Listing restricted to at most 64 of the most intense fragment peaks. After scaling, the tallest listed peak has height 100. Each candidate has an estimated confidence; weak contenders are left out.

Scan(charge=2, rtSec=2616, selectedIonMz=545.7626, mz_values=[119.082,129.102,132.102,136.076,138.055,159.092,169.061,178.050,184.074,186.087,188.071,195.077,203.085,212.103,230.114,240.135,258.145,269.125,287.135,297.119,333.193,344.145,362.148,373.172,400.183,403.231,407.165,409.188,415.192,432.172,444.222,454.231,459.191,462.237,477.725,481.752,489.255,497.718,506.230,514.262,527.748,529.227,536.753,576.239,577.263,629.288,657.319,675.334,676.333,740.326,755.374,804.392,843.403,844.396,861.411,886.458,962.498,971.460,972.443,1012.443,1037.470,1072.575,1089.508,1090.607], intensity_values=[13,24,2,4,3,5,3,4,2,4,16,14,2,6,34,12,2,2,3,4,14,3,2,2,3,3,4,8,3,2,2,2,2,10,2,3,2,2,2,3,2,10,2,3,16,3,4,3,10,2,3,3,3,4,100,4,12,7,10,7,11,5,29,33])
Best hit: TQGQVDEKW
Confidence in the match: confident, 99%
Calculated mass: 1089.5091 Da; Share of listed intensity explained: 51%; Source protein: Serine/threonine-protein kinase SMG1 (SMG1, Q96Q15); Species: Homo sapiens
Peak identities: 333.193 [y2], 462.237 [y3], 577.263 [y4], 676.333 [y5], 804.392 [y6], 861.411 [y7], 230.114 [b2], 287.135 [b3], 415.192 [b4], 514.262 [b5], 629.288 [b6], 444.222 [y3-H2O], 843.403 [y7-H2O], 971.460 [y8-H2O], 972.443 [y8-NH3], 212.103 [b2-H2O], 269.125 [b3-H2O], 740.326 [b7-H2O], 536.753 [precursor-H2O++], 186.087 [QG internal], 240.135 [EK-H2O internal], 258.145 [EK internal], 344.145 [VDE internal], 373.172 [DEK internal], 400.183 [GQVD internal], 159.092 [Imm-W]

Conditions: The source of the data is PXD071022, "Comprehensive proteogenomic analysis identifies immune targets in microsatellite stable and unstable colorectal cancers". Organism(s): Homo sapiens. The peptides under study were measured in the absence of a protease digestion step. The instrument in this experiment was Orbitrap Ascend.